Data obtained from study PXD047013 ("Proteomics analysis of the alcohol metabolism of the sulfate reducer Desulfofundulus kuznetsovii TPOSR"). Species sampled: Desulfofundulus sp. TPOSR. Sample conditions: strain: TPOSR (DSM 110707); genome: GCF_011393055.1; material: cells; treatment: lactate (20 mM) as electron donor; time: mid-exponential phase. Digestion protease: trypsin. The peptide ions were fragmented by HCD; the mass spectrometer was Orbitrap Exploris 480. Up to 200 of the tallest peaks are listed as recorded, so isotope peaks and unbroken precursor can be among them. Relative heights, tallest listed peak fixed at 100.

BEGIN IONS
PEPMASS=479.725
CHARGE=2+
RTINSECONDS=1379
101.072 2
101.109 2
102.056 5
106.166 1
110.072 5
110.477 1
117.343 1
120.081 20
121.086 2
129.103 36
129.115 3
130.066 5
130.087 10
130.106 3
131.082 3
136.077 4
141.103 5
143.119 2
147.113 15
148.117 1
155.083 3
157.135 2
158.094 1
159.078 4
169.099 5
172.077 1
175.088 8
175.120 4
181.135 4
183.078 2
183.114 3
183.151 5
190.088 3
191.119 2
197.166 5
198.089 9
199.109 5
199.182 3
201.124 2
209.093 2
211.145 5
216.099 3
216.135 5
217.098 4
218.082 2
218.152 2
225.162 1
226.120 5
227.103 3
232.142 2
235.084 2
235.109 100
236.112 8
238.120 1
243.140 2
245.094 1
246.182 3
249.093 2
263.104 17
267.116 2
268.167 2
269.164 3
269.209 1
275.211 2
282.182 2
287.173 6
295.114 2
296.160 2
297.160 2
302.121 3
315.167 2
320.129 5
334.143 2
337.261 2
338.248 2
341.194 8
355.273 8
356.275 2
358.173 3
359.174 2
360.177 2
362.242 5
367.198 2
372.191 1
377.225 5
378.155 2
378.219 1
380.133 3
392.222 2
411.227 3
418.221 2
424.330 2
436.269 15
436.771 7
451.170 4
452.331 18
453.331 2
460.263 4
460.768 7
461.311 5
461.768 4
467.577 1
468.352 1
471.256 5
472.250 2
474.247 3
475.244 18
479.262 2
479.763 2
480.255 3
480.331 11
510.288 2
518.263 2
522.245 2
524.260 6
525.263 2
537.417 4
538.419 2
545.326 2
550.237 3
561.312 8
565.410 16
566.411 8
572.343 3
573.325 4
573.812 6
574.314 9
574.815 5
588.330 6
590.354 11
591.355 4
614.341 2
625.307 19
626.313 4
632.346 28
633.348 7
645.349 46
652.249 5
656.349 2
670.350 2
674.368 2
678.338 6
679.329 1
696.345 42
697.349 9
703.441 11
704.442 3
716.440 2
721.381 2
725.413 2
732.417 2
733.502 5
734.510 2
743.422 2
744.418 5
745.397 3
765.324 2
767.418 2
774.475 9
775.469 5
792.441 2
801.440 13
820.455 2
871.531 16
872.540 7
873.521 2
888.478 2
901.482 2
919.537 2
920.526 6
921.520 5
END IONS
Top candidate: DFATM(ox)MVK
Confidence: good
Modified residues: oxidation on M5
Elemental formula: C41H67N9O13S2
Matched intensity: 38%
Bond coverage: 6 of 7
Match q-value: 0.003
Measured neutral mass: 957.435 Da
Order not fixed by the main ion series: D1-F2
Labelled peaks: 235.109 a2, 696.345 y6, 129.103 y1-18, 632.346 y6-64, 120.081 F immonium, 625.307 y5, 263.104 b2, 147.113 y1, 130.087 y1-17, 697.349 y6+i, 236.112 a2+i, 561.312 y5-64, 633.348 y6-64+i, 678.338 y6-18, 524.260 y4, 320.129 internal ATM(ox), 377.225 y3, 460.263 y4-64, 451.170 internal ATM(ox)M, 626.313 y5+i, 246.182 y2, 380.133 internal TM(ox)M, 302.121 internal ATM(ox)-18, 121.086 F immonium+i, 334.143 b3, 378.155 internal M(ox)MV, 525.263 y4+i, 101.109 K immonium, 148.117 y1+i, 245.094 b2-18
Likely co-fragmented peptide: KILPIPAIEVSKK [z=3] - 275.211 y2, 355.273 b3, 362.242 y3, 461.311 y4, 565.410 b5, 590.354 y5, 703.441 y6, 733.502 b7, 774.475 y7, 871.531 y8